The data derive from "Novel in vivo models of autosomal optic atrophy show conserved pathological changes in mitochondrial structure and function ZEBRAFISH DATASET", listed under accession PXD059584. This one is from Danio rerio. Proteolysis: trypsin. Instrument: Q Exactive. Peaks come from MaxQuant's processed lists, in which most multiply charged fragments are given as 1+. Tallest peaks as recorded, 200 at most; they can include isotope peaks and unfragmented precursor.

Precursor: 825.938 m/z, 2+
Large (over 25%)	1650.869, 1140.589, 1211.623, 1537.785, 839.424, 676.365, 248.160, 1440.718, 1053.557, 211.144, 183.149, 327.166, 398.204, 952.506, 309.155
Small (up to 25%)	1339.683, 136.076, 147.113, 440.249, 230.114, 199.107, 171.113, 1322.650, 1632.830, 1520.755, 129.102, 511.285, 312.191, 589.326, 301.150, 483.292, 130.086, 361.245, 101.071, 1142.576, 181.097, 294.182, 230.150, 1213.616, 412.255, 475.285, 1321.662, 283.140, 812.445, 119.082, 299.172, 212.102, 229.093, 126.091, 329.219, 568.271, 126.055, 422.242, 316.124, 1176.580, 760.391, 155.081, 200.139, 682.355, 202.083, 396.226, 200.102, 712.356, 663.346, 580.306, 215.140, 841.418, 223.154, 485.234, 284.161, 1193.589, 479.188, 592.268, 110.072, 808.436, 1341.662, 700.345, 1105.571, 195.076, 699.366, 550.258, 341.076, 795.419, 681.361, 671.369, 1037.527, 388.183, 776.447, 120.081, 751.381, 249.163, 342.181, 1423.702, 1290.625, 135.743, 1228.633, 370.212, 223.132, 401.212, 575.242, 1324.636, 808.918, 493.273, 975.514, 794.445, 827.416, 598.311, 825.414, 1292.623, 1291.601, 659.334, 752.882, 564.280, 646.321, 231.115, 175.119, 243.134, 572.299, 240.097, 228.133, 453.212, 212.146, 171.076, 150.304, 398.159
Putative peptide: LPTQASTLYSNNITK
Match probability: 0.99
Matched intensity: 86% | Backbone bonds with an ion: 14 of 14
Ions assigned: 147.113 y1, 248.160 y2, 361.245 y3, 475.285 y4, 589.326 y5, 676.365 y6, 839.424 y7, 952.506 y8, 1053.557 y9, 1140.589 y10, 1211.623 y11, 1339.683 y12, 1440.718 y13, 1537.785 y14, 211.144 b2, 312.191 b3, 440.249 b4, 511.285 b5, 598.311 b6, 699.366 b7, 812.445 b8, 975.514 b9, 1176.580 b11, 1290.625 b12, 129.102 y1-H2O, 130.086 y1-NH3, 230.150 y2-H2O, 572.299 y5-NH3, 659.334 y6-NH3, 1321.662 y12-H2O, 1322.650 y12-NH3, 1423.702 y13-NH3, 712.356 y13-NH3++, 1520.755 y14-NH3, 760.391 y14-H2O++, 294.182 b3-H2O, 422.242 b4-H2O, 493.273 b5-H2O, 580.306 b6-H2O, 681.361 b7-H2O, 794.445 b8-H2O, 795.419 b8-NH3, 183.149 a2, 412.255 a4, 483.292 a5, 671.369 a7, 1650.869 precursor, 171.113 int. PT-CO, 181.097 int. PT-H2O, 199.107 int. PT, 200.102 int. QA, 200.139 int. NI-CO, 202.083 int. SN, 212.102 int. TQ-H2O, 215.140 int. TL, 228.133 int. NI, 229.093 int. NN, 230.114 int. TQ, 283.140 int. TQA-H2O, 301.150 int. TQA, 309.155 int. PTQ-H2O, 316.124 int. SNN, 327.166 int. PTQ, 388.183 int. TQAS, 398.204 int. PTQA, 479.188 int. YSNN, 485.234 int. PTQAS, 101.071 immonium Q, 136.076 immonium Y, 212.146 b2 isotope, 231.115 int. TQ isotope, 249.163 y2 isotope